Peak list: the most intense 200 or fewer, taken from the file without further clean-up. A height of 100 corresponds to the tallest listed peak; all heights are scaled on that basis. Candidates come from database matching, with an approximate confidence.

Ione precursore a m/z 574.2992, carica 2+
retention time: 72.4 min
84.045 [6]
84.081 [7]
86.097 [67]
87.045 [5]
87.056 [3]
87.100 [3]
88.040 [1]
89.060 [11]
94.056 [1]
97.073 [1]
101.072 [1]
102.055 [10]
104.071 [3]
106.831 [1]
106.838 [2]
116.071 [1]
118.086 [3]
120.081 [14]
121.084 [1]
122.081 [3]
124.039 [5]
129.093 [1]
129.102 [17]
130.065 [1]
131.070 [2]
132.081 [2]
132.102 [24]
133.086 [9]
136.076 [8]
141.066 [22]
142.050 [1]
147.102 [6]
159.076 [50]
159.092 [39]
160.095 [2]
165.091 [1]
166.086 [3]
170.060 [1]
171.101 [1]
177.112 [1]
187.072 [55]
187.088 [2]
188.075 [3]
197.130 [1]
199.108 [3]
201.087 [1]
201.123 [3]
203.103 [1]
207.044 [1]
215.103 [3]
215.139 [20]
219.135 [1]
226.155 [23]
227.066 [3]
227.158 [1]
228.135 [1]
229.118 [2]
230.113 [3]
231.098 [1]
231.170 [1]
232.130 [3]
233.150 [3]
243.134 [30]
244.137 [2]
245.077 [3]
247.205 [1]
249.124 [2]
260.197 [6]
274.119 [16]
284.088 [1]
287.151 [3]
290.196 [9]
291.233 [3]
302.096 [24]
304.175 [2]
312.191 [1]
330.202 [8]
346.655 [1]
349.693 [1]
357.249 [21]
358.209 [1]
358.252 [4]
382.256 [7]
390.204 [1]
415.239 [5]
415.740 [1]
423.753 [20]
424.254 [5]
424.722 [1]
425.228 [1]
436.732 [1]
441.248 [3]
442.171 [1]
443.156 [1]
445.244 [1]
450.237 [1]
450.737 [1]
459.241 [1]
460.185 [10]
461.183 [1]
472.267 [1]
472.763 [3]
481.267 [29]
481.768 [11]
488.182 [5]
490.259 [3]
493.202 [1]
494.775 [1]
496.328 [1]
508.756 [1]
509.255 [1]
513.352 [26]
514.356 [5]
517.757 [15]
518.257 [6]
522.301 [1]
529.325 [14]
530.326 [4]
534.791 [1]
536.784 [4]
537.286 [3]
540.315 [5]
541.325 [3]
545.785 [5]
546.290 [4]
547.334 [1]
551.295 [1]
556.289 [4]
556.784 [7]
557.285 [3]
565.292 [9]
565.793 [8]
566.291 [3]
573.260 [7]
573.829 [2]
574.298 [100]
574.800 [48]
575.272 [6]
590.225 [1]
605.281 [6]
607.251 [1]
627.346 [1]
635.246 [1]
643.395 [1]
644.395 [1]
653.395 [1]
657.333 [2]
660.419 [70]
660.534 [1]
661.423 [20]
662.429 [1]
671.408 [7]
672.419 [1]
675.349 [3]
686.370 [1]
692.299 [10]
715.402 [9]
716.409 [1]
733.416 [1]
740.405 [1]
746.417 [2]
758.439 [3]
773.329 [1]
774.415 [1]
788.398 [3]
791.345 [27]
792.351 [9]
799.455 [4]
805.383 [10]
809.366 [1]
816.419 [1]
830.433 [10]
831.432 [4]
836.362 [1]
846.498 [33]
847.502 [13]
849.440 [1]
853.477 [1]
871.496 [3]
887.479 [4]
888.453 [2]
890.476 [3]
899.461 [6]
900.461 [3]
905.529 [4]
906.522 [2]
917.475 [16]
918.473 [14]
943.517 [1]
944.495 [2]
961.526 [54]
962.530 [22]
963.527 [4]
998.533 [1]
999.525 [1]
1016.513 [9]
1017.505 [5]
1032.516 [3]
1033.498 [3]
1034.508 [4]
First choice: GEDWFRPKL (99%)
Cleavages seen: 8 of 8
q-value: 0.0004
Measured neutral mass: 1146.584 Da
Order not shown by the fragments: none
Fragment matches: {"132.10": "y1", "260.20": "y2", "357.25": "y3", "513.35": "y4", "660.42": "y5", "846.50": "y6", "423.75": "y6++", "961.53": "y7", "481.27": "y7++", "545.79": "y8++", "187.07": "b2", "302.10": "b3", "488.18": "b4", "635.25": "b5", "791.35": "b6", "508.76": "b8++", "496.33": "y4-NH3", "643.40": "y5-NH3", "415.24": "y6-NH3++", "943.52": "y7-H2O", "944.50": "y7-NH3", "536.78": "y8-H2O++", "284.09": "b3-H2O", "159.08": "a2", "460.19": "a4", "607.25": "a5", "565.29": "precursor-H2O++", "574.30": "precursor++", "226.16": "internal PK", "227.07": "internal ED-H2O", "245.08": "internal ED", "304.18": "internal FR", "382.26": "internal RPK", "490.26": "internal WFR", "529.33": "internal FRPK", "605.28": "internal DWFR", "84.05": "E-H2O immonium", "84.08": "K-NH3 immonium", "86.10": "L/I immonium", "88.04": "D immonium", "102.06": "E immonium", "120.08": "F immonium", "159.09": "W immonium", "87.10": "L/I immonium isotope", "121.08": "F immonium isotope", "160.10": "W immonium isotope", "188.08": "b2 isotope", "227.16": "internal PK isotope", "358.25": "y3 isotope", "415.74": "y6-NH3++ isotope", "424.25": "y6++ isotope", "481.77": "y7++ isotope", "509.26": "b8++ isotope", "514.36": "y4 isotope", "530.33": "internal FRPK isotope", "537.29": "y8-H2O++ isotope", "546.29": "y8++ isotope", "565.79": "precursor-H2O++ isotope", "566.29": "precursor-H2O++ 2nd isotope", "574.80": "precursor++ isotope", "661.42": "y5 isotope", "662.43": "y5 2nd isotope", "792.35": "b6 isotope", "847.50": "y6 isotope", "962.53": "y7 isotope", "963.53": "y7 2nd isotope"}

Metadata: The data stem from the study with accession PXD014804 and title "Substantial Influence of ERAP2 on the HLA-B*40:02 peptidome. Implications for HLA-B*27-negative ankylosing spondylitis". Organism(s): Homo sapiens. Sample conditions: strain: HMy2.C1R transfected with HLA-B*40:02; material: B lymphoblastoid cells; extract: HLA class I-bound peptides (W6/32 immunoaffinity, acid elution). Protease treatment was omitted before the peptides were measured. Precursors were fragmented using HCD; instrument: Q Exactive.